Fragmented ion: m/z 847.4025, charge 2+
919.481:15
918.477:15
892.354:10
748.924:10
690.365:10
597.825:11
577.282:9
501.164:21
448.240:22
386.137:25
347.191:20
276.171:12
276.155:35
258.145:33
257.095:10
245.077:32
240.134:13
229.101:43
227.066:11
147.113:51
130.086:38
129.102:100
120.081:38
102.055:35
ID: C[+39.9949]IEDFKDLLETAEK (0.75)
Peaks accounted for: 129.102 (y1-H2O), 147.113 (y1), 229.101 (a2), 130.086 (y1-NH3), 120.081 (imm(F)), 102.055 (imm(E)), 276.155 (y2), 258.145 (y2-H2O), 245.077 (ED internal), 386.137 (b3), 448.240 (y4), 501.164 (b4), 347.191 (y3), 919.481 (y8 M+1), 918.477 (y8), 276.171 (FK internal), 227.066 (ED-H2O internal), 257.095 (b2), 690.365 (y6), 577.282 (y5)

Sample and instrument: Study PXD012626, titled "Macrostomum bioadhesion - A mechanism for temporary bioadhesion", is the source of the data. Sample from Macrostomum lignano. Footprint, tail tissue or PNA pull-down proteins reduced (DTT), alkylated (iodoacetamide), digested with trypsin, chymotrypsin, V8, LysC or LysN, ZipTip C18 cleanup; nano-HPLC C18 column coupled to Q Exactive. The sample: strain: DV1; material: adhesive footprints. Enzyme used for proteolysis: trypsin. The peptide ions were fragmented by HCD; the mass spectrometer was Q Exactive.